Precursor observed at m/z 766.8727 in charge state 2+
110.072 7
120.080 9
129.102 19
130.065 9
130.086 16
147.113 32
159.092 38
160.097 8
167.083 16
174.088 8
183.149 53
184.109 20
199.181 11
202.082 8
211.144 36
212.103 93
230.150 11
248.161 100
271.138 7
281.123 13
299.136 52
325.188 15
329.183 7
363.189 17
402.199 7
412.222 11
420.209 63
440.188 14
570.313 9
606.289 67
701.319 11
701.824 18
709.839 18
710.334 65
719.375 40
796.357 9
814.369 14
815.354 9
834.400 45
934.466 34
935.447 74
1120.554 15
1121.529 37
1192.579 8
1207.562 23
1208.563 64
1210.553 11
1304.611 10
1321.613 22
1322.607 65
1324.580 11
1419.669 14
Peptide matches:
  LPNSWTN(+0.98)LWGDTK: firm, 99%
PTMs: deamidation on N7
Theoretical neutral mass: 1531.7307 Da
Cleavages seen: 12 of 12
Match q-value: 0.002
Taxon: Plasmodium falciparum
Stretches of unproven order: none
Assignments:
y1	147.113
y2	248.161
y3	363.189
y4	420.209
y5	606.289
y6	719.375
y7	834.400
y8	935.447
y9	1121.529
y10	1208.563
y11	1322.607
y12	1419.669
y12++	710.334
b2	211.144
b3	325.188
b4	412.222
b7	814.369
y1-H2O	129.102
y1-NH3	130.086
y2-H2O	230.150
y4-H2O	402.199
y12-H2O++	701.319
y12-NH3++	701.824
b7-H2O	796.357
a2	183.149
int NS-CO	174.088
int PN-CO	184.109
int NS	202.082
int PN	212.103
int PNS-H2O	281.123
int PNS	299.136
immonium W	159.092
immonium W iso1	160.097

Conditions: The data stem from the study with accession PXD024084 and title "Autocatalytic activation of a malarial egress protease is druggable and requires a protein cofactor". Taxon: Plasmodium falciparum 3D7. Sample details: material: schizonts (in human erythrocytes); extract: anti-HA immunoprecipitate, SDS-PAGE gel band; fraction: gel band H. The proteins underwent trypsin digestion. The fragmentation method was HCD, and the measurements were made on Orbitrap Fusion Lumos.